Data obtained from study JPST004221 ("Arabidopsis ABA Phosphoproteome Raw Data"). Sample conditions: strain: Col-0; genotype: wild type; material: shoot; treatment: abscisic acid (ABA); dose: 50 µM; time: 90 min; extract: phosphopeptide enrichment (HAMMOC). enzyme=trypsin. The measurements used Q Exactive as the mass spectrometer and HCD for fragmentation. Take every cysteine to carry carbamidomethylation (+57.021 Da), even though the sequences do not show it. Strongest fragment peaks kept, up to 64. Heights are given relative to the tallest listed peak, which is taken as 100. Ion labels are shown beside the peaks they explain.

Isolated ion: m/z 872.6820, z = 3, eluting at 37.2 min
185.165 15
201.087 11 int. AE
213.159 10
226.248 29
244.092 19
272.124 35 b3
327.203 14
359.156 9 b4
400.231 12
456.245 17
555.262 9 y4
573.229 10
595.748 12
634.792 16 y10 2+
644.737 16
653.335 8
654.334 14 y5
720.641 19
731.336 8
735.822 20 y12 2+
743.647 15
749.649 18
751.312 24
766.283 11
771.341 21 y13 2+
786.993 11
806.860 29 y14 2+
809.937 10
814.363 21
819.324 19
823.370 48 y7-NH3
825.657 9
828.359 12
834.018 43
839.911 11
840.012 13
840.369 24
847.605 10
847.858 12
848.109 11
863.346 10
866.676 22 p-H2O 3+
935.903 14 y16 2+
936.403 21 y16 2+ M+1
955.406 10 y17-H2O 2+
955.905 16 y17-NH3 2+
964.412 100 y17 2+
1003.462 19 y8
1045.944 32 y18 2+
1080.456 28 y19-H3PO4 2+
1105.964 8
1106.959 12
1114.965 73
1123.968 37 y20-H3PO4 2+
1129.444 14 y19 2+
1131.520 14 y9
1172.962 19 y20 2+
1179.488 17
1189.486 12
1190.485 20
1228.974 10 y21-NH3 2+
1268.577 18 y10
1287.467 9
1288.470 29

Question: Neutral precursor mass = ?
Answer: Taking the proton mass 1.00728 off the m/z and then multiplying by 3 gives 2615.024 Da.

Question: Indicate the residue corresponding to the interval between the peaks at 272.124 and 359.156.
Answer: Difference 87.032, in line with serine (S) (residue mass 87.032).

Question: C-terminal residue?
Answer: Arginine, symbol R.

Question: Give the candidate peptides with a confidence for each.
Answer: AAESS[Phospho]YGEEAASDHQYGEVNHER
Confidence: 98%

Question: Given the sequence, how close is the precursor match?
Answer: Referenced to the computed m/z of 872.6805, the error is +1.7 ppm.

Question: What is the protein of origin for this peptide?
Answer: (thale cress) hypothetical protein (At5g55670, A0A654GBI9), residues 532 to 554; it is shared, with other genes numbering 2.

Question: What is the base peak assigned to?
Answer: What appears at m/z 964.412 is y17 2+, namely the last 17 residues (GEEAASDHQYGEVNHER), charge 2+.